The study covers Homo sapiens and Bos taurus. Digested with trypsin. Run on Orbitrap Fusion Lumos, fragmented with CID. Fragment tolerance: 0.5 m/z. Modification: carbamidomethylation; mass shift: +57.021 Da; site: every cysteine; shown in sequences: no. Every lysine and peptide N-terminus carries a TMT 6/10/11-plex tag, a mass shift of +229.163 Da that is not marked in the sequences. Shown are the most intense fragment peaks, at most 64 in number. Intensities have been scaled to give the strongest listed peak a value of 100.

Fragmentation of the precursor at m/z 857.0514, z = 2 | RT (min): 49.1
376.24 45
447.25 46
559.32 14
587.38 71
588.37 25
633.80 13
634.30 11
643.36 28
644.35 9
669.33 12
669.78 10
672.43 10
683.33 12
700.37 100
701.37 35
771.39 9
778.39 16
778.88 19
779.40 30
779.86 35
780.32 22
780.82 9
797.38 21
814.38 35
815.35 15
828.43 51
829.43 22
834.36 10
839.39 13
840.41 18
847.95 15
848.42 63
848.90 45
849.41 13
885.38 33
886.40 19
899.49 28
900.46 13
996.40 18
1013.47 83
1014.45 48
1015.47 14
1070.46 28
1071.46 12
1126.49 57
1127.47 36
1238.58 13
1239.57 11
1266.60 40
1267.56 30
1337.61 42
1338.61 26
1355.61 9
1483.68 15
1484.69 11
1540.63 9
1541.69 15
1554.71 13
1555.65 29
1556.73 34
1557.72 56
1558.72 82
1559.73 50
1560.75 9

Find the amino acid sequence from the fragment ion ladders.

The precursor at m/z 857.0514 with charge 2+ has a neutral mass of 1712.088 Da.

y series, reading in from the C-terminus, initial value water plus a proton (19.018):
y1 376.24: +357.22 = K(+229.16)
y2 447.25: +71.01 = A
y4 643.36: +196.11 = maybe P + V; order not shown
y6 814.38: +171.02 = maybe G + N; order not shown
y7 885.38: +71.00 = A
y8 1013.47: +128.09 = Q
y9 1126.49: +113.02 = L/I
From the last y ion to the whole peptide (MH+): 586.61 = K(+229.16) with the terminal +229.16

b-ion ladder, read starting at the N-terminus, from a single proton (1.007):
b1 587.38: +586.37 = K(+229.16) with the terminal +229.16
b3 828.43: +241.05 = maybe L/I + Q; order not shown
b4 899.49: +71.06 = A
b6 1070.46: +170.97 = maybe G + N; order not shown
b8 1266.60: +196.14 = maybe P + V; order not shown
b9 1337.61: +71.01 = A
What is left from the last b ion to MH+ less water: 357.47 = K(+229.16)

What the steps support is KLQA<170.97><196.14>AK; they leave the rest open. L is written for L/I.

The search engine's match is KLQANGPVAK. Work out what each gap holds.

- NG: calculated 171.064, observed 170.97
- PV: calculated 196.121, observed 196.14
The peptide's calculated mass is 1712.092 Da.

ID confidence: 0.99
Fragment ions:
376.24  y1
447.25  y2
559.32  a1
587.38  b1
588.37  b1 M+1
633.80  b8(2+)
643.36  y4
644.35  y4 M+1
669.33  b9(2+)
672.43  a2
683.33  b2-NH3 or y5-NH3
700.37  y5 or b2
797.38  y6-NH3
814.38  y6
815.35  y6 M+1
828.43  b3
829.43  b3 M+1
847.95  parent-H2O(2+)
848.90  parent-NH3(2+)
885.38  y7
886.40  y7 M+1
899.49  b4
900.46  b4 M+1
996.40  b5-NH3 or y8-NH3
1013.47  y8
1014.45  y8 M+1
1070.46  b6
1071.46  b6 M+1
1126.49  y9
1127.47  y9 M+1
1266.60  b8
1267.56  b8 M+1
1337.61  b9
1338.61  b9 M+1